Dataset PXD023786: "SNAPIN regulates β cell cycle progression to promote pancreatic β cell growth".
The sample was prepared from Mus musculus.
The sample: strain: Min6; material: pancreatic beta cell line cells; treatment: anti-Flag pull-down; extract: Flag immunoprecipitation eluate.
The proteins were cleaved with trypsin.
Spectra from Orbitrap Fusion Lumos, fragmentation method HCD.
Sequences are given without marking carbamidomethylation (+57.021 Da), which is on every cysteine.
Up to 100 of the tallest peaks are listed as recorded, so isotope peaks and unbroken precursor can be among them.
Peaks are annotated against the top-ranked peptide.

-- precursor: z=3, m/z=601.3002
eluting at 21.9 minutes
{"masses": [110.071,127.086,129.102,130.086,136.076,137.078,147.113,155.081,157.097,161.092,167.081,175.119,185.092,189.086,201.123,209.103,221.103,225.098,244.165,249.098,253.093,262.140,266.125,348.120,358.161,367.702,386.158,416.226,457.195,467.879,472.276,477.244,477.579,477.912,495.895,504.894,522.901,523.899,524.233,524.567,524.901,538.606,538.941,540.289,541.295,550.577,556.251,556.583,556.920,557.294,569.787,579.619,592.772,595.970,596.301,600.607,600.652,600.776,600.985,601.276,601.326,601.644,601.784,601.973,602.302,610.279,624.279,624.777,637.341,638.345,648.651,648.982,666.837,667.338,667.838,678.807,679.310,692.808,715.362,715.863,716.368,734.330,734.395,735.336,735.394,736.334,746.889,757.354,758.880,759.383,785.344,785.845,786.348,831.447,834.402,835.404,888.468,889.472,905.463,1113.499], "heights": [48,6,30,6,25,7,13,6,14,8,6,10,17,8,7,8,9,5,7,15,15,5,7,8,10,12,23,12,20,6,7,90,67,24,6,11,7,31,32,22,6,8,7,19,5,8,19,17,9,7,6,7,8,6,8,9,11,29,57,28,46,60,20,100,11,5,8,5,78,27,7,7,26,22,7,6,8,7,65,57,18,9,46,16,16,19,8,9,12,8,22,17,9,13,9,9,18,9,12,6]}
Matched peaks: 110.071 H immonium; 161.092 a2; 175.119 y1; 189.086 b2; 538.606 y15+++; 538.941 y15+++ iso1; 666.837 y12++; 667.338 y12++ iso1; 667.838 y12++ iso2; 715.362 y13++; 715.863 y13++ iso1; 716.368 y13++ iso2; 757.354 b15-NH3++; 758.880 y14++; 759.383 y14++ iso1; 905.463 y8
Likeliest peptide: TSPSPPTQTPHQEAAPR
ID confidence: confident
Monoisotopic mass: 1800.8755 Da
Mass error: +1.8 ppm
Cleavages seen: 6 of 16
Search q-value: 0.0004
Source protein: Anion exchange protein 2 (Slc4a2, P13808)
Observed mass: 1800.879 Da
Residues whose order the peaks leave open: T1-S2, P6-T9, P10-P16